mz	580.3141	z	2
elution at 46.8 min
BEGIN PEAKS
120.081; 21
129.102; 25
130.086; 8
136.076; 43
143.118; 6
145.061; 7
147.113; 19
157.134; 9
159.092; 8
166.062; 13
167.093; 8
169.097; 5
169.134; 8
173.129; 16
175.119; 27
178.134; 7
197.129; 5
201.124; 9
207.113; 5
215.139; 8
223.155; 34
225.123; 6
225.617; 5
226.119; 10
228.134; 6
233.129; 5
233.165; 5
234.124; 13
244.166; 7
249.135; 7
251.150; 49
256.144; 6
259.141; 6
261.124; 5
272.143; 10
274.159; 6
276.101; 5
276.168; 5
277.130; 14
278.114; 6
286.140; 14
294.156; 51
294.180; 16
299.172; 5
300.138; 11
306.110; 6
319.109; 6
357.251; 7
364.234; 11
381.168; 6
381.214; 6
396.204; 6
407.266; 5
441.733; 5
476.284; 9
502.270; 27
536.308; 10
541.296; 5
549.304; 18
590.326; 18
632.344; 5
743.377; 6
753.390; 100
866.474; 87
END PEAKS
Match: [Carbamyl]-LHLYNSLTR, probability 0.99
Modifications: carbamylation on the N-terminus
Elemental formula: C51H82N16O15
Backbone bonds with an ion: 7 of 8
Precursor neutral mass: 1158.614 Da
Assignments:
753.39: y6
866.47: y7
294.16: b2
251.15: int(HL)
136.08: imm. Y
223.16: int(HL-CO)
502.27: y8^2
175.12: y1
129.10: a1
590.33: y5
173.13: int(SL-CO)
476.28: y4
201.12: int(SL)
215.14: int(LT)
278.11: int(YN)
259.14: y2-NH3
276.17: y2
197.13: int(LT-H2O)

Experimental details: Taxon: Homo sapiens. Experimental condition: clinical group: histologically normal; time: adult; material: monocytes; extract: basic reversed-phase peptide fractionation; method: basic reversed-phase fractionation, LTQ Orbitrap Elite; fraction: 19. Protease: trypsin. Fragmented using HCD.